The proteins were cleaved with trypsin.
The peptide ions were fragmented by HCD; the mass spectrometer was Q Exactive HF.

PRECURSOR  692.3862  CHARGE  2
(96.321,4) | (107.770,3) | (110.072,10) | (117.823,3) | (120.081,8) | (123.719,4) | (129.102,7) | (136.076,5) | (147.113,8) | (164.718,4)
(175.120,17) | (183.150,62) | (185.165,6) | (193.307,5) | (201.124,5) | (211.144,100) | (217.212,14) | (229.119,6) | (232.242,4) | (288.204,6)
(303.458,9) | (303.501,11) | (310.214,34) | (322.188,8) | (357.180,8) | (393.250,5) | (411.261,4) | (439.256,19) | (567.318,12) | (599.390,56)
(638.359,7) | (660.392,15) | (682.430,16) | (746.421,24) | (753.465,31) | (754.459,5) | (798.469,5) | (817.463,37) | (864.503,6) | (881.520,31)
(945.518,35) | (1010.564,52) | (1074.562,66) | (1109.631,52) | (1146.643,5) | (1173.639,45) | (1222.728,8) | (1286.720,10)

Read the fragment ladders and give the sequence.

The precursor's neutral mass is 1382.758 Da, given m/z 692.3862 and charge 2+.

y-ion series, C-terminus onward, starting at 19.018 (water plus a proton):
y1 175.120: +156.102 = R
y2 288.204: +113.084 = L/I
y? 599.390: +311.186 = residues not identified by this step
y? 746.421: +147.031 = M(+15.99)
y? 817.463: +71.042 = A
y? 945.518: +128.055 = Q
y? 1074.562: +129.044 = E
y? 1173.639: +99.077 = V
y? 1286.720: +113.081 = L/I
Going from the last y ion to the whole peptide (MH+): 97.05 = P

b ions: N-terminus first, starting mass one proton (1.007):
b2 211.144: +210.137 = tentatively L/I + P, order unknown
b3 310.214: +99.070 = V
b4 439.256: +129.042 = E
b5 567.318: +128.062 = Q
b6 638.359: +71.041 = A

Together the steps give PLVEQAM(ox)[311.186 Da]LR, with each open stretch written as its mass. I and L are not distinguished.

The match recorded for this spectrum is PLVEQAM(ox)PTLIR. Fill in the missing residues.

PTL accounts for the 311.186 gap (calc. 311.185).
Whole peptide: calculated 1382.759 Da, measured 1382.758.

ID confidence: almost certain, 99%
Annotated peaks:
mz,ion
175.12,y1
183.15,a2
201.12,internal VE-CO
211.14,b2
229.12,internal VE
288.20,y2
310.21,b3
357.18,internal VEQ
411.26,a4
439.26,b4
567.32,b5
599.39,y5
638.36,b6
660.39,precursor-CH4SO^2
682.43,y6-CH4SO
746.42,y6
753.47,y7-CH4SO
817.46,y7
881.52,y8-CH4SO
945.52,y8
1010.56,y9-CH4SO
1074.56,y9
1109.63,y10-CH4SO
1173.64,y10
1222.73,y11-CH4SO
1286.72,y11